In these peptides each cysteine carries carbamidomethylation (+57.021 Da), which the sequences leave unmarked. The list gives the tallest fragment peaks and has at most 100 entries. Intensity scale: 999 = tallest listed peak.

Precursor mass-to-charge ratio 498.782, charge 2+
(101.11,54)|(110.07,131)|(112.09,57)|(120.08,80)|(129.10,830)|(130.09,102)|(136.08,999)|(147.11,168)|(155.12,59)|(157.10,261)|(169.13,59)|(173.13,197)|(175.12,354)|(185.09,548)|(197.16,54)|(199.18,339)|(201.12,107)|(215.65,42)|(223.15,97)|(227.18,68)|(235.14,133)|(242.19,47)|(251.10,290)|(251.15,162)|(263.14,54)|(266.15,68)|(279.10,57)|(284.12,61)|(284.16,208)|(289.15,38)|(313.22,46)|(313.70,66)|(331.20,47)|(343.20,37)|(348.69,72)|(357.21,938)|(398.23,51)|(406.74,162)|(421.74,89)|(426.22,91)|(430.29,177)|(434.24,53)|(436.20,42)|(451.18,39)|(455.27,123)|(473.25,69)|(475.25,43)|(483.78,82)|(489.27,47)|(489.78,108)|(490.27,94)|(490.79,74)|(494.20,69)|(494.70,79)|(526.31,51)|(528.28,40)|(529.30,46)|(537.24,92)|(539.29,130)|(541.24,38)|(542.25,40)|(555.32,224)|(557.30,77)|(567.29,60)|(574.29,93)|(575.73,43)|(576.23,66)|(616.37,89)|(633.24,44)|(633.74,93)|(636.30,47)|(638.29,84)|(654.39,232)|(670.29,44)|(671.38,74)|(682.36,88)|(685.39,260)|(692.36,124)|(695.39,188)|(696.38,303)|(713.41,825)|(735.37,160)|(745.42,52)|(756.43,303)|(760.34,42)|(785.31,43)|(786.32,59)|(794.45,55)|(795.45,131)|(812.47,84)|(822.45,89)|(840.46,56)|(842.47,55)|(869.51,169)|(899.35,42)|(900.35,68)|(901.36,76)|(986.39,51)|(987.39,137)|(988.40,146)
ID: SPVPADVRR (very high, 98%)
Chemical formula: C42H73N15O13; Calculated monoisotopic mass: 995.5512 Da; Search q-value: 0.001; Precursor neutral mass: 995.549 Da
Explained peaks: 112.09 is R-NH3 immonium | 157.10 is a2 | 175.12 is y1 | 185.09 is b2 | 266.15 is b3-H2O | 284.12 is int PAD | 284.16 is b3 | 348.69 is y6-NH3^2 | 357.21 is y6^2 | 398.23 is y7-NH3^2 | 406.74 is y7^2 | 430.29 is y3 | 434.24 is b5-H2O | 455.27 is y8^2 | 489.78 is precursor-H2O^2 | 490.27 is precursor-NH3^2 | 528.28 is y4-NH3 | 539.29 is int PADVR | 695.39 is y6-H2O | 696.38 is y6-NH3 | 713.41 is y6 | 794.45 is a8 | 795.45 is y7-NH3 | 812.47 is y7 | 822.45 is b8

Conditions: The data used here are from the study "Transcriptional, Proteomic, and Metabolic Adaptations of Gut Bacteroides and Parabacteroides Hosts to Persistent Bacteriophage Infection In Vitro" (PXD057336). Enzyme used for proteolysis: trypsin. Fragmentation by HCD; spectra measured on Orbitrap Exploris 480.